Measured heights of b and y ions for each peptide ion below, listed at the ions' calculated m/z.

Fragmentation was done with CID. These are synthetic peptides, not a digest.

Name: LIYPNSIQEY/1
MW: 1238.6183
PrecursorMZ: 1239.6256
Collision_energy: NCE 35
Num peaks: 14
390.239 1 b(3)
439.182 2 y(3)
487.292 1 b(4)
552.266 1 y(4)
601.334 1 b(5)
639.298 1 y(5)
688.366 7 b(6)
753.341 1 y(6)
801.451 19 b(7)
850.394 91 y(7)
929.509 11 b(8)
1013.457 100 y(8)
1058.552 32 b(9)
1126.542 1 y(9)

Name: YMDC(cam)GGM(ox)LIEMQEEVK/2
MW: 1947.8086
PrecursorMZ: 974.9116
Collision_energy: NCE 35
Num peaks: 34
295.111 1 b(2)
375.224 6 y(3)
410.138 4 b(3)
503.250 4 y(8)++
504.266 5 y(4)
559.792 1 y(9)++
570.169 6 b(4)
627.190 5 b(5)
632.325 15 y(5)
633.309 6 y(10)++
661.820 1 y(11)++
684.212 1 b(6)
690.331 3 y(12)++
763.365 39 y(6)
770.346 12 y(13)++
831.247 13 b(7)
892.408 100 y(7)
893.380 37 y(15)++
944.331 39 b(8)
1005.492 24 y(8)
1057.415 40 b(9)
1118.576 25 y(9)
1186.458 13 b(10)
1265.612 11 y(10)
1317.498 13 b(11)
1322.633 14 y(11)
1379.655 17 y(12)
1445.557 7 b(12)
1539.685 7 y(13)
1574.599 6 b(13)
1654.712 5 y(14)
1703.642 8 b(14)
1785.753 1 y(15)
1802.710 10 b(15)

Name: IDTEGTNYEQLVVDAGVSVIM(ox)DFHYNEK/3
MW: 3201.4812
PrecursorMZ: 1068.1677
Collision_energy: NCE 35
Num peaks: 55
330.166 2 b(3)
390.198 3 y(3)
419.198 1 y(6)++
459.209 4 b(4)
516.230 2 b(5)
550.229 2 y(8)++
553.262 7 y(4)
606.771 3 y(9)++
617.278 4 b(6)
656.306 4 y(10)++
690.321 6 y(5)
699.822 8 y(11)++
731.321 5 b(7)
749.356 6 y(12)++
777.867 6 y(13)++
813.385 11 y(14)++
837.389 8 y(6)
870.898 23 y(15)++
894.384 9 b(8)
920.433 31 y(16)++
952.416 15 y(7)
969.967 34 y(17)++
1023.427 17 b(9)
1026.509 40 y(18)++
1090.538 21 y(19)++
1099.451 11 y(8)
1151.485 6 b(10)
1155.060 35 y(20)++
1212.535 15 y(9)
1236.591 63 y(21)++
1264.569 7 b(11)
1293.613 33 y(22)++
1311.604 9 y(10)
1325.621 3 b(24)++
1344.136 21 y(23)++
1363.638 29 b(12)
1372.647 100 y(24)++
1398.636 18 y(11)
1407.152 4 b(25)++
1437.169 10 y(25)++
1462.706 7 b(13)
1487.692 11 y(26)++
1497.704 4 y(12)
1528.695 3 b(27)++
1545.206 4 y(27)++
1554.726 6 y(13)
1577.733 3 b(14)
1625.763 5 y(14)
1648.770 2 b(15)
1705.792 1 b(16)
1740.790 2 y(15)
1804.860 2 b(17)
1839.858 3 y(16)
1891.892 3 b(18)
1938.927 1 y(17)

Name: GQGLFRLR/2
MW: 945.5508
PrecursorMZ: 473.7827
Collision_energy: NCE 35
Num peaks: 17
175.119 79 y(1)
186.087 41 b(2)
243.109 47 b(3)
288.203 42 y(2)
296.190 6 y(4)++
330.185 1 b(6)++
352.732 13 y(5)++
356.193 9 b(4)
381.243 67 y(6)++
444.304 22 y(3)
445.272 35 y(7)++
503.261 3 b(5)
591.373 37 y(4)
659.362 61 b(6)
704.457 8 y(5)
761.478 33 y(6)
772.446 100 b(7)

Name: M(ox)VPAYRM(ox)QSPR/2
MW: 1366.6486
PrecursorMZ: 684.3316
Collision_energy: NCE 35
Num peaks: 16
247.111 85 b(2)
272.172 76 y(2)
344.164 24 b(3)
359.204 42 y(3)
415.201 14 b(4)
487.262 61 y(4)
561.280 100 y(9)++
578.264 28 b(5)
634.298 69 y(5)
734.365 57 b(6)
790.399 19 y(6)
881.401 19 b(7)
1009.459 20 b(8)
1024.499 7 y(8)
1096.491 99 b(9)
1193.544 13 b(10)